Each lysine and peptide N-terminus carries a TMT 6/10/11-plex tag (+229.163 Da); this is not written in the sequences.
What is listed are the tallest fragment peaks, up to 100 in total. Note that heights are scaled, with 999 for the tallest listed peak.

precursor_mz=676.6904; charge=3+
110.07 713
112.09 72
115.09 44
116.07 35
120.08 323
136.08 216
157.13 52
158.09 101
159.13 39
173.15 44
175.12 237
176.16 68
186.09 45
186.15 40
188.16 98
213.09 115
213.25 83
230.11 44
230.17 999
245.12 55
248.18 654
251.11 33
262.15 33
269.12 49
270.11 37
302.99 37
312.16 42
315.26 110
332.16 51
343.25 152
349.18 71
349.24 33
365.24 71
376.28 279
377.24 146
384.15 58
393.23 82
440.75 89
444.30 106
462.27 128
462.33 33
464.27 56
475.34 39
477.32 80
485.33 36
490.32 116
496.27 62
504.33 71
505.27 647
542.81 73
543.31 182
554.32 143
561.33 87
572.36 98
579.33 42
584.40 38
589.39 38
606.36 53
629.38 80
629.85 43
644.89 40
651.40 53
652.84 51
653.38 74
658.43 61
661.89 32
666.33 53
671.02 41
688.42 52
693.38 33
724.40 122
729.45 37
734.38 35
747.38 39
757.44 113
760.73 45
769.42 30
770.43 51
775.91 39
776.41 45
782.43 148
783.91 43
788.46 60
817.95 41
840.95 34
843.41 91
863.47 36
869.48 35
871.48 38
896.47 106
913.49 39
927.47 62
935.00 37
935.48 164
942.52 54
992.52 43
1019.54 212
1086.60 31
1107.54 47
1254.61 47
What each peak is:
| m/z | ion |
|---|---|
| 230.17 | whole tag |
| 505.27 | y8++ |
| 120.08 | Imm-F |
| 175.12 | y1 |
| 136.08 | Imm-Y |
| 1019.54 | b7 |
| 343.25 | b1 |
| 462.27 | y4 |
| 724.40 | y6 |
| 757.44 | b5 |
| 315.26 | a1 |
| 444.30 | b2 |
| 158.09 | y1-NH3 |
| 572.36 | b3 |
| 843.41 | y14++ |
| 440.75 | y7++ |
| 561.33 | y5 |
| 629.38 | b4 |
| 112.09 | Imm-R-NH3 |
| 349.18 | y3 |
| 496.27 | y8-H2O++ |
| 927.47 | b14++ |
| 245.12 | y2-NH3 |
| 652.84 | b9++ |
| 332.16 | y3-NH3 |
| 1107.54 | y9-NH3 |
| 1254.61 | y10-NH3 |
| 992.52 | y8-NH3 |
| 783.91 | b11++ |
| 671.02 | prec-NH3+++ |
| 729.45 | a5 |
| 863.47 | y7-NH3 |
| 734.38 | b10++ |
| 262.15 | y2 |
Likeliest peptide: ITQGQFDERYVLSSR
Certainty: confident
PTMs: only the fixed ones | Molecular formula: C86[13C]4H143N24[15N]O28 | Explained intensity: 46% | Bond coverage: 13 of 14 | Organism: Equus caballus | Neutral mass: 2027.049 Da | Order not fixed by the main ion series: F6-D7

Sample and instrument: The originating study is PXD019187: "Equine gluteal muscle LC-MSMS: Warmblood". Sample species: Equus caballus. Sample conditions: strain: Warmblood; material: gluteus medius muscle; mixed groups: myofibrillar myopathy and control horses in one TMT10 set; extract: RIPA buffer protein extract, tryptic peptides. Protein digestion was performed with trypsin. Instrument: Q Exactive HF.